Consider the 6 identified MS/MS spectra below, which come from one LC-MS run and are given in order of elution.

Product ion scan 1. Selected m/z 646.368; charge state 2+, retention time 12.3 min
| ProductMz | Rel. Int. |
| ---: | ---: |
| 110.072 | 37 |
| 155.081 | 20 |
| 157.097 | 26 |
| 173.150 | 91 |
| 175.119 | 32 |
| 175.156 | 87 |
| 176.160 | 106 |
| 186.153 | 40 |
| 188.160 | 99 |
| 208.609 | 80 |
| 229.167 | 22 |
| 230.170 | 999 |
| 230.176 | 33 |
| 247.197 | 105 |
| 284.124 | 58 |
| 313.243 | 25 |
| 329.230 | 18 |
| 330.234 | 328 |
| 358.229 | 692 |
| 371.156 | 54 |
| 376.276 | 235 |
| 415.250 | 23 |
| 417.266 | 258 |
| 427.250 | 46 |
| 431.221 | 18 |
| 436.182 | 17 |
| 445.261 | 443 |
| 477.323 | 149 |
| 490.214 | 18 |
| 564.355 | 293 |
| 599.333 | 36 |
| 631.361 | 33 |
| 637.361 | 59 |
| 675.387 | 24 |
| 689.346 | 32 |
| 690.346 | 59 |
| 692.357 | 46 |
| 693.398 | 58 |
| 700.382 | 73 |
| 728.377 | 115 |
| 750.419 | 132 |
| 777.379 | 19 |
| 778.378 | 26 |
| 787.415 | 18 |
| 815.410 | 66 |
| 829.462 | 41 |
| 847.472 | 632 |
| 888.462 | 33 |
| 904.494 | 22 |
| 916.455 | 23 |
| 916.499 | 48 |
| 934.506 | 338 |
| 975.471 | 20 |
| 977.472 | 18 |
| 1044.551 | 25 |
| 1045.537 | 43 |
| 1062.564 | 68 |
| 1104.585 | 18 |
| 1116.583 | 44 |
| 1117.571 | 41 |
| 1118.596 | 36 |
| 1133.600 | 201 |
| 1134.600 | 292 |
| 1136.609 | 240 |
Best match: [+229.1629]-QSPGESTK[+229.1629]
Match probability: 99%
Elemental formula: C49[13C]8H96N12[15N]2O19
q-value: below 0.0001
Explained peaks:
155.081  internal-PG
230.170  cleaved tag
284.124  internal-PGE
330.234  a1
358.229  b1
371.156  internal-SPGE
376.276  y1
417.266  a2
427.250  b2-H2O
445.261  b2
477.323  y2
564.355  y3
599.333  b4
637.361  parent-H2O++
675.387  y4-H2O
693.398  y4
700.382  a5
728.377  b5
750.419  y5
787.415  a6
815.410  b6
829.462  y6-H2O
847.472  y6
888.462  a7
916.455  b7
916.499  y7-H2O
934.506  y7

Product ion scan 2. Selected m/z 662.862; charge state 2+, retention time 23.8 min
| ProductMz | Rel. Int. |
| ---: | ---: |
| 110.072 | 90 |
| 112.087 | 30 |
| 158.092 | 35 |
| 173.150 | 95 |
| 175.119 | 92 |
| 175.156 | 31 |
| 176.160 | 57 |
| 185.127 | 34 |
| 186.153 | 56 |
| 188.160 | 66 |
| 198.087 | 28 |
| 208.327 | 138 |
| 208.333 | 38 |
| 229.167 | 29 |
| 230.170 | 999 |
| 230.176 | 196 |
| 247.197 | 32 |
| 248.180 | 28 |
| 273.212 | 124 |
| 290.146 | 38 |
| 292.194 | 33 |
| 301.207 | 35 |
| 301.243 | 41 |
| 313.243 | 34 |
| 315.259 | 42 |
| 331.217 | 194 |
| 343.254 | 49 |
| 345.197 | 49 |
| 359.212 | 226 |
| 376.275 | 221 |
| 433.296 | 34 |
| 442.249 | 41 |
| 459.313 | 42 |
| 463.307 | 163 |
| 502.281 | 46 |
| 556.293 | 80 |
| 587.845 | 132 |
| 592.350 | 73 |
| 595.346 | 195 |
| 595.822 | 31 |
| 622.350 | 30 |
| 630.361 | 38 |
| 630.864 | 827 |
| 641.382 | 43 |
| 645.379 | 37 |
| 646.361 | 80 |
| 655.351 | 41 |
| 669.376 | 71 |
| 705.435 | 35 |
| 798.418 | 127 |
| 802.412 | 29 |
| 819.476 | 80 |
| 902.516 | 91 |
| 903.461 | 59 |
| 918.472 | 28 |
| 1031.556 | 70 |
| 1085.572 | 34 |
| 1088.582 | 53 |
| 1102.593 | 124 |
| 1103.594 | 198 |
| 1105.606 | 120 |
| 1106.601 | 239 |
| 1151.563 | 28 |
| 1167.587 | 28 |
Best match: [+229.1629]-EM[+15.9949]NLESK[+229.1629]
Match probability: 99%
Elemental formula: C50[13C]8H99N11[15N]2O19S
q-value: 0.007
Explained peaks:
230.170  cleaved tag
331.217  a1
359.212  b1
376.275  y1
442.249  b2-CH4SO
463.307  y2
556.293  b3-CH4SO
592.350  y3
630.864  parent-CH4SO++
669.376  b4-CH4SO
705.435  y4
798.418  b5-CH4SO
819.476  y5
902.516  y6-CH4SO

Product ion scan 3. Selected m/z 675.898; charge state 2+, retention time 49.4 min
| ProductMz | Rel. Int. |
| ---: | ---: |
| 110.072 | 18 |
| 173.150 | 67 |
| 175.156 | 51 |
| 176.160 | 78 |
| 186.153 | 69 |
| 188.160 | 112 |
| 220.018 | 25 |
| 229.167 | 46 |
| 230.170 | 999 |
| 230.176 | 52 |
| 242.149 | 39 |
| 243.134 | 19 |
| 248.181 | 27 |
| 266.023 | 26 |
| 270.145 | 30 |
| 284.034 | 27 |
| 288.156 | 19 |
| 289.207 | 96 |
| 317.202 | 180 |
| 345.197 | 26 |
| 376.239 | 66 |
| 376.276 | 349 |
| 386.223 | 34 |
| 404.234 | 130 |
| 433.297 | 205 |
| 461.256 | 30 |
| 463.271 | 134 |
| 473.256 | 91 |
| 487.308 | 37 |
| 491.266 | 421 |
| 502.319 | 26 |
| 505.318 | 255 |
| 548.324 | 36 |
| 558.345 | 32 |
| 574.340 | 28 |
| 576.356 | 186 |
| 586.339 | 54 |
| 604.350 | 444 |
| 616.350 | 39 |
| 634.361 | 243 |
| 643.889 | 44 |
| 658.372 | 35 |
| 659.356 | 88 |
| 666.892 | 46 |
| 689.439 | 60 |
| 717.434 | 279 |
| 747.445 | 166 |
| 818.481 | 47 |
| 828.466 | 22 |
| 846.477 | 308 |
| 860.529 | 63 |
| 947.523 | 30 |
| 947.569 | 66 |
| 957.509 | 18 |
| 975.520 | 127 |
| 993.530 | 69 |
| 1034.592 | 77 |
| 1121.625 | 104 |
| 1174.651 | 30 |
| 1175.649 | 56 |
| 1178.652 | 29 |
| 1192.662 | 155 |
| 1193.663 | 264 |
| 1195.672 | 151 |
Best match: [+229.1629]-SSSLLEEK[+229.1629]
Match probability: 99%
Elemental formula: C53[13C]8H105N11[15N]2O20
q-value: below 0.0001
Explained peaks:
230.170  cleaved tag
243.134  internal-LE
270.145  internal-SSL-H2O
288.156  internal-SSL
289.207  a1
317.202  b1
376.239  a2
376.276  y1
386.223  b2-H2O
404.234  b2
463.271  a3
473.256  b3-H2O
487.308  y2-H2O
491.266  b3
505.318  y2
576.356  a4
586.339  b4-H2O
604.350  b4
616.350  y3-H2O
634.361  y3
666.892  parent-H2O++
689.439  a5
717.434  b5
747.445  y4
818.481  a6
828.466  b6-H2O
846.477  b6
860.529  y5
947.523  a7
947.569  y6
957.509  b7-H2O
975.520  b7
1034.592  y7

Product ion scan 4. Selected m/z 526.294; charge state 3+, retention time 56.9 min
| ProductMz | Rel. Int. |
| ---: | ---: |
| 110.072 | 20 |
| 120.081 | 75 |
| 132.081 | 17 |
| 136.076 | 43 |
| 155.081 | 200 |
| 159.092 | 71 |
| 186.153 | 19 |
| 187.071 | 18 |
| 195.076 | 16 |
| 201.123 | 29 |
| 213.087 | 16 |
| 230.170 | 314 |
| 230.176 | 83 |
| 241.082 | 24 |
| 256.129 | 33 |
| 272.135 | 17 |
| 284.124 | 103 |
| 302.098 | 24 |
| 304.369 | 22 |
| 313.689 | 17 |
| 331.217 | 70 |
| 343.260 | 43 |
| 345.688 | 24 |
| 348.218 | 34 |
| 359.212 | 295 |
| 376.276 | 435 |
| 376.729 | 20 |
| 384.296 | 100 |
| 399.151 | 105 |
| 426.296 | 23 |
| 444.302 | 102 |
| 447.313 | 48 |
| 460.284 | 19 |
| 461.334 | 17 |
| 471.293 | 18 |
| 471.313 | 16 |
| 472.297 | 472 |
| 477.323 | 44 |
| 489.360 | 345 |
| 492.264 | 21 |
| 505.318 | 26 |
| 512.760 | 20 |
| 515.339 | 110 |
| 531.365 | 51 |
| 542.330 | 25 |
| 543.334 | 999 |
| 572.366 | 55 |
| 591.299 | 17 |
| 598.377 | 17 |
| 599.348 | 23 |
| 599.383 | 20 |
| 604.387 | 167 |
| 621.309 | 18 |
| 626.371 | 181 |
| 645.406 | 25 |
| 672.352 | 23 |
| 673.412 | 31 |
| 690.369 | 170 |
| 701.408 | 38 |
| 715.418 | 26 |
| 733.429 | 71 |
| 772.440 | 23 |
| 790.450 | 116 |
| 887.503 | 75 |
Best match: [+229.1629]-ELAM[+15.9949]PGEDLK[+229.1629]
Match probability: 99%
Elemental formula: C63[13C]8H119N13[15N]2O22S
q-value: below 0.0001
Explained peaks:
155.081  internal-PG
187.071  internal-GE
230.170  cleaved tag
284.124  internal-PGE
302.098  internal-GED
331.217  a1
359.212  b1
376.276  y1
399.151  internal-PGED
444.302  a2
472.297  b2
489.360  y2
515.339  a3
543.334  b3
604.387  y3
626.371  b4-CH4SO
690.369  b4
715.418  y4-H2O
733.429  y4
772.440  y5-H2O
790.450  y5
887.503  y6

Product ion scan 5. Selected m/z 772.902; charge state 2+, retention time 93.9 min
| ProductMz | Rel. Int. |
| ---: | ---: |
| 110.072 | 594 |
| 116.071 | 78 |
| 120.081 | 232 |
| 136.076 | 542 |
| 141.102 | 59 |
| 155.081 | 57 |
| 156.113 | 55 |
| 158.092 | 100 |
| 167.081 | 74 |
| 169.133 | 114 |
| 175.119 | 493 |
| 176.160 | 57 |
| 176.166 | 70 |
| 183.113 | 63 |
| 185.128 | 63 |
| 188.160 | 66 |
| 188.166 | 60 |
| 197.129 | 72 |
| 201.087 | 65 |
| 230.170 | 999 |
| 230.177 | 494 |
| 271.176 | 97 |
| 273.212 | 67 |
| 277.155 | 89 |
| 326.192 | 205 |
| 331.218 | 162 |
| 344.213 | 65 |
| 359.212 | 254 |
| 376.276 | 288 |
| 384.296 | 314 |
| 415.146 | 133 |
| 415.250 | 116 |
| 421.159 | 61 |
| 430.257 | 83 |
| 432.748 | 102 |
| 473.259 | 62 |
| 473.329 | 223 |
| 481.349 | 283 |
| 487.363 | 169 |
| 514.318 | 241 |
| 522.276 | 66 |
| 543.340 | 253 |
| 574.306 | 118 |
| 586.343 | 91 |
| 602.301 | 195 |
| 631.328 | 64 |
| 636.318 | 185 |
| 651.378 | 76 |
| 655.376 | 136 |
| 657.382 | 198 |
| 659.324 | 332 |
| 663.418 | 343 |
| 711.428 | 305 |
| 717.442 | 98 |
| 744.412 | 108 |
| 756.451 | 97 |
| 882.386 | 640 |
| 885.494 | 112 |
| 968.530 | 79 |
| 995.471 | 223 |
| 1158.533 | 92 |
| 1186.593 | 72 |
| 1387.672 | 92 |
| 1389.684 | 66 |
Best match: [+229.1629]-EYNMDLYVLR
Match probability: 99%
Elemental formula: C67[13C]4H110N15[15N]O20S
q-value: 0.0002
Explained peaks:
136.076  immonium Y
158.092  y1-NH3
175.119  y1
230.170  cleaved tag
271.176  y2-NH3
331.218  a1
359.212  b1
522.276  b2
636.318  b3
663.418  y5
882.386  b5
995.471  b6
1158.533  b7
1186.593  y9

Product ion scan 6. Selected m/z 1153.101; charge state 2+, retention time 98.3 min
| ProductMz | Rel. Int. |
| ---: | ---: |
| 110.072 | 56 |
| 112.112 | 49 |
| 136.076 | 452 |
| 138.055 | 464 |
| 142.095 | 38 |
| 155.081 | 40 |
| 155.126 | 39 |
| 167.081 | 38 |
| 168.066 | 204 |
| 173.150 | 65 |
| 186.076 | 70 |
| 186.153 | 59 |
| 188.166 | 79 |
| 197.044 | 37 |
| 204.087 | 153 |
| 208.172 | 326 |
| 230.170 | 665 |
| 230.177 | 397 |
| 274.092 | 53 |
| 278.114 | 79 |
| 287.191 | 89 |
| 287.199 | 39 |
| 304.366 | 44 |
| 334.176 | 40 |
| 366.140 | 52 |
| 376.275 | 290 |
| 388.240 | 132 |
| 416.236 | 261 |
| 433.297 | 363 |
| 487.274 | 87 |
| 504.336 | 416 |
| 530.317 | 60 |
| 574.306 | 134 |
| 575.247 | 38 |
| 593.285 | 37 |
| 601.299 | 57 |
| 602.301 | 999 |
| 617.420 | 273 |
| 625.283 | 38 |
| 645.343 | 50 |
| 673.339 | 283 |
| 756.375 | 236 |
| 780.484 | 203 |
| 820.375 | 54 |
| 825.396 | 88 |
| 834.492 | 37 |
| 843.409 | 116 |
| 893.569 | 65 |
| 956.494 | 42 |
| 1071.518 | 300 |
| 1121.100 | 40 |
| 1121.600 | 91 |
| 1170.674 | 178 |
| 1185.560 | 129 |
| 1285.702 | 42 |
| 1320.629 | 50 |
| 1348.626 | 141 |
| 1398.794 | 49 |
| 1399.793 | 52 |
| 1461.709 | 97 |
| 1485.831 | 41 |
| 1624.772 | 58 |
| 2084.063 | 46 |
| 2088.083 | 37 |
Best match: [+229.1629]-GEADAM[+15.9949]SLDGGYLYIAGK[+229.1629]
Match probability: 90%
Elemental formula: C96[13C]8H163N21[15N]2O33S
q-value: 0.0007
Explained peaks:
136.076  immonium Y
230.170  cleaved tag
278.114  internal-GGY
287.191  b1
334.176  internal-GYL
376.275  y1
388.240  a2
416.236  b2
433.297  y2
487.274  b3
504.336  y3
574.306  a4
602.301  b4
617.420  y4
645.343  a5
673.339  b5
756.375  b6-CH4SO
780.484  y5
820.375  b6
843.409  b7-CH4SO
893.569  y6
956.494  b8-CH4SO
1071.518  b9-CH4SO
1121.100  parent-CH4SO++
1121.600  parent-CH4SO++ isotope
1170.674  y9
1185.560  b11-CH4SO
1285.702  y10
1348.626  b12-CH4SO
1398.794  y11
1399.793  y11 isotope
1461.709  b13-CH4SO
1485.831  y12
1624.772  b14-CH4SO

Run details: Sample species: Homo sapiens. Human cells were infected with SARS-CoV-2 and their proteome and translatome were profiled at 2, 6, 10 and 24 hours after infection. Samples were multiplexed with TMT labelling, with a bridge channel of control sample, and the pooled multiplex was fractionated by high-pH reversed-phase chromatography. Enzymatic digestion was performed using trypsin. Spectra from Q Exactive HF, fragmentation method HCD.